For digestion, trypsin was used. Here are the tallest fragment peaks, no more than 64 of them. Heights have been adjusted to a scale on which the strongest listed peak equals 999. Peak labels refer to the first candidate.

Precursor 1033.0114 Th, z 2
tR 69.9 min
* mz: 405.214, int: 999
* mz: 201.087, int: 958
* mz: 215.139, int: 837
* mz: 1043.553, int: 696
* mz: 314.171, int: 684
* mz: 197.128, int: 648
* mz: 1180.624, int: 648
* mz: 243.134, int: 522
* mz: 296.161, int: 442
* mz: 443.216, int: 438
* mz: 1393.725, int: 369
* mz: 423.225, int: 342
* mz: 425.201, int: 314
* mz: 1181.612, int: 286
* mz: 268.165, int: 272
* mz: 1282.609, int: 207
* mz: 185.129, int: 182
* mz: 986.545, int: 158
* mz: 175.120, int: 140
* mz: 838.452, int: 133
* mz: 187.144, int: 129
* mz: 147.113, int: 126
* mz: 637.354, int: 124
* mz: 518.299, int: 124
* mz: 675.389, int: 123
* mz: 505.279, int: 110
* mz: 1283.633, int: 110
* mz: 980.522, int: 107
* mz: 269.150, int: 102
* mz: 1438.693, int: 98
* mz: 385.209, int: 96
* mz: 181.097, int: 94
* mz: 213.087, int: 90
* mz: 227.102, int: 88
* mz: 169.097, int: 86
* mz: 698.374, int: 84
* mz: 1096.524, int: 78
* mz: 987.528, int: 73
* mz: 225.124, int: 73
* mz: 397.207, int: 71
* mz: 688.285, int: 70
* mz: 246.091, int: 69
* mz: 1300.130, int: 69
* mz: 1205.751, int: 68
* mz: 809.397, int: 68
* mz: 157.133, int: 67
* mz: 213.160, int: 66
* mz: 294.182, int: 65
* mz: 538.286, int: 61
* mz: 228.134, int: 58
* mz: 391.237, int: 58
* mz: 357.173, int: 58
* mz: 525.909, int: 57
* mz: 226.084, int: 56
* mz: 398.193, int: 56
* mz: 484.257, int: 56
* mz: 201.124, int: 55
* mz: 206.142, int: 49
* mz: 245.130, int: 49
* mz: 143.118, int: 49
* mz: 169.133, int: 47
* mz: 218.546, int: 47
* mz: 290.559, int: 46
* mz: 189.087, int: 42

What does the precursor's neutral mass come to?
Take the m/z, subtract 1.00728, multiply what remains by 2, and you get 2064.008 Da.

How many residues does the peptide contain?
The peptide is 19 residues long.

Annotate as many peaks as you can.
147.113 y1 +K
391.237 y3 +ML
505.279 y4 +N
675.389 y6 +GL
838.452 y7 +Y
1096.524 y9 +EE
1282.609 y11 +DA
1438.693 y13 +GV
243.134 b2 +EL
314.171 b3 +A
443.216 b4 +E
225.124 b2-H2O
296.161 b3-H2O
425.201 b4-H2O
538.286 b5-H2O
215.139 a2
228.134 int AGV
385.209 int AEIA

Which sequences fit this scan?
  ELAEIAGVDAEEYGLNMLK (confidence 0.99)